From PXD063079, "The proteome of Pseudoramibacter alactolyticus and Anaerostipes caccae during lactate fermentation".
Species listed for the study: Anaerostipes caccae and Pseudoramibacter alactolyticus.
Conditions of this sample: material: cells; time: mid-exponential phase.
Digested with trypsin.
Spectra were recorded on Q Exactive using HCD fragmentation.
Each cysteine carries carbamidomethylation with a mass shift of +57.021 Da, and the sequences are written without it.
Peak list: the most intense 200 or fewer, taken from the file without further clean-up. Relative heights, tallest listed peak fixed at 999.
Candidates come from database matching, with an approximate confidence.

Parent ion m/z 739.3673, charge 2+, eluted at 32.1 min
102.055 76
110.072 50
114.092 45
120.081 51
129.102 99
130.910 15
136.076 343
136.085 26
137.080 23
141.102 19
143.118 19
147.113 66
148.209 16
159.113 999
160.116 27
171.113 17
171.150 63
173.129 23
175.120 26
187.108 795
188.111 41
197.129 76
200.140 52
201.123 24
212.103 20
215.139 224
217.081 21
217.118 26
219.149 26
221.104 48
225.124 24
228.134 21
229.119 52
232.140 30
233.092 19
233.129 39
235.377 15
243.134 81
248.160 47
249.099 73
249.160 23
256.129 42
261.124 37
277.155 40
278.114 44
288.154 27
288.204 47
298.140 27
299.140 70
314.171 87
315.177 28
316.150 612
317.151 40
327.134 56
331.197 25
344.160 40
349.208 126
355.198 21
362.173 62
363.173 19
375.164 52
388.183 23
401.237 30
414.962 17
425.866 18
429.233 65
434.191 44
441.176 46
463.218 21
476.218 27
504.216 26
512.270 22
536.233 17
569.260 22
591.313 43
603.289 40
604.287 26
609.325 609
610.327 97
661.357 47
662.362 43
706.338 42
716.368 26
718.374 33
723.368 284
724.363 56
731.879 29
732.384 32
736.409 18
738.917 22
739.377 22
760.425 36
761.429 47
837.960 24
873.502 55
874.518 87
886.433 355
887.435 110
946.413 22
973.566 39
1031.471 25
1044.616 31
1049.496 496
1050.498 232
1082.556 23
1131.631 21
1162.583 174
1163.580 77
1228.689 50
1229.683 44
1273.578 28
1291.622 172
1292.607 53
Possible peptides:
  SVEIYYNPYTTK - 99%
Mods: none; Precursor error: +4.3 ppm; Cleavages seen: 10 of 11; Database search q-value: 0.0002; Precursor neutral mass: 1476.720 Da
Peak assignments: 102.06 -> imm. E, 129.10 -> y1-H2O, 136.08 -> imm. Y, 137.08 -> imm. Y M+1, 147.11 -> y1, 159.11 -> a2, 160.12 -> a2 M+1, 187.11 -> b2, 188.11 -> b2 M+1, 201.12 -> int. VE-CO, 212.10 -> int. NP, 215.14 -> int. EI-CO, 225.12 -> int. EI-H2O, 229.12 -> int. VE, 233.13 -> int. PY-CO, 243.13 -> int. EI, 248.16 -> y2, 249.16 -> int. IY-CO, 261.12 -> int. PY, 277.16 -> int. IY, 278.11 -> int. YN, 288.15 -> a3, 298.14 -> b3-H2O, 299.14 -> int. YY-CO, 316.15 -> b3, 317.15 -> b3 M+1, 327.13 -> int. YY, 331.20 -> y3-H2O, 344.16 -> int. PYT-H2O, 349.21 -> y3, 362.17 -> int. PYT, 363.17 -> int. PYT M+1, 375.16 -> int. YNP, 401.24 -> a4, 429.23 -> b4, 441.18 -> int. YYN, 463.22 -> int. PYTT, 476.22 -> int. NPYT, 512.27 -> y4, 569.26 -> int. EIYY, 591.31 -> y5-H2O, 609.33 -> y5, 610.33 -> y5 M+1, 706.34 -> y6-NH3, 723.37 -> y6, 886.43 -> y7, 887.44 -> y7 M+1, 1049.50 -> y8, 1050.50 -> y8 M+1, 1162.58 -> y9, 1163.58 -> y9 M+1, 1291.62 -> y10